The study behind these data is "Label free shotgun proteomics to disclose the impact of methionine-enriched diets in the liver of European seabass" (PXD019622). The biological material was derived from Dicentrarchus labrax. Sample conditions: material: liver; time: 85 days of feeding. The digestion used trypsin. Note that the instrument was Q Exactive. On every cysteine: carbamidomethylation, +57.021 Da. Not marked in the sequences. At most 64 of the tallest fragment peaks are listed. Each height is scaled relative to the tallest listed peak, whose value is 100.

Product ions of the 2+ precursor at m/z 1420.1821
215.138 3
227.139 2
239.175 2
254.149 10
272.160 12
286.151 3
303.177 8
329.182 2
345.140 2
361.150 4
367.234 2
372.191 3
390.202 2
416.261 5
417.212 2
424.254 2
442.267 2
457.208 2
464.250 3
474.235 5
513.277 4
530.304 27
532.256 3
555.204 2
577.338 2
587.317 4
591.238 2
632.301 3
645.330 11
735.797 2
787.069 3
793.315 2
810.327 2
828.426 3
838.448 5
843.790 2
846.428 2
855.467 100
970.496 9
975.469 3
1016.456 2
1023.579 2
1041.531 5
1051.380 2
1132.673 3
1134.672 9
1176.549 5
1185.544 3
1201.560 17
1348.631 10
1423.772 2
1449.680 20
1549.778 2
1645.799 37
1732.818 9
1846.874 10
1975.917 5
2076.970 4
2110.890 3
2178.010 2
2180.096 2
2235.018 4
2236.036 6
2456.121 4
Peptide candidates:
1) GITIGYGTTENSPVTFCADPLDNIQR (prob. 0.99)
Elemental formula: C122H191N33O43S
Error: +0.1 ppm
Matched intensity: 80%
Bonds covered: 19 of 25
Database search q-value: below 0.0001
Protein: Medium-chain acyl-CoA ligase ACSF2, mitochondrial (acsf2, A0A8C4DG55)
Taxon: Dicentrarchus labrax
Observed mass: 2838.350 Da
Peak annotations:
- y2, 303.177
- y3, 416.261
- y4, 530.304
- y5, 645.330
- y7, 855.467
- y8, 970.496
- y9, 1041.531
- y10, 1201.560
- y11, 1348.631
- y12, 1449.680
- y14, 1645.799
- y15, 1732.818
- y16, 1846.874
- y17, 1975.917
- y18, 2076.970
- y19, 2178.010
- y20, 2235.018
- b3, 272.160
- b5, 442.267
- y2-NH3, 286.151
- y4-NH3, 513.277
- y7-NH3, 838.448
- b3-H2O, 254.149
- b4-H2O, 367.234
- b5-H2O, 424.254
- b6-H2O, 587.317
- b9-H2O, 846.428
- b10-H2O, 975.469
- b12-H2O, 1176.549
- int IT, 215.138
- int TEN, 345.140
- y20 isotope, 2236.036